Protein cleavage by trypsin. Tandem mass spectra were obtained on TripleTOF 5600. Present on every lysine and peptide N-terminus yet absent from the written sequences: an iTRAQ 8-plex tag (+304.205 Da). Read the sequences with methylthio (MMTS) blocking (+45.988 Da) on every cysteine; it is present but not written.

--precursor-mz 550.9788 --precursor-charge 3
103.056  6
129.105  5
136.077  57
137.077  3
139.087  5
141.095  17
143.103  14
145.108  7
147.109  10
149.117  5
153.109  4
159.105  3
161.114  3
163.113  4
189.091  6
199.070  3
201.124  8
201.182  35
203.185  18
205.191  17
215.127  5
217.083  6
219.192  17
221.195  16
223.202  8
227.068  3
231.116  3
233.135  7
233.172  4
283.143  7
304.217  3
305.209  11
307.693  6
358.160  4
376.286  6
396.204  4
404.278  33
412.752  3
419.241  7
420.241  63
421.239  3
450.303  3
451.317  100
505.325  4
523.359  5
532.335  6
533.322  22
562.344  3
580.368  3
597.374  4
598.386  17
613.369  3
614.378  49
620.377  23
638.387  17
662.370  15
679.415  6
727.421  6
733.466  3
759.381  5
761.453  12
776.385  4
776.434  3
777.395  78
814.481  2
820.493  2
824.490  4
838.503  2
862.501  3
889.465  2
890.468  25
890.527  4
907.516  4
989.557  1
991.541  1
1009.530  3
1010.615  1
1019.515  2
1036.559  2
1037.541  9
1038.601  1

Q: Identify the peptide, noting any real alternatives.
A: DLEDLFYK
Reliability: very high, 99%
Other contenders: -

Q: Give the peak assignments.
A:
136.077: immonium Y
307.693: y2++
358.160: internal LED
420.241: b1
451.317: y1
505.325: a2
533.322: b2
614.378: y2
662.370: b3
759.381: b4-H2O
761.453: y3
777.395: b4
890.468: b5
989.557: y5
1019.515: b6-H2O
1037.541: b6

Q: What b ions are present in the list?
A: b1, b2, b3, b4, b5 and b6.

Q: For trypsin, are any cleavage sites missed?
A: Missed sites: 0.

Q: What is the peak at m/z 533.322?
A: The peak at m/z 533.322 is assigned to b2, which represents the first 2 residues (DL), charge 1+.

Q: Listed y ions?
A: y1, y2, y3 and y5.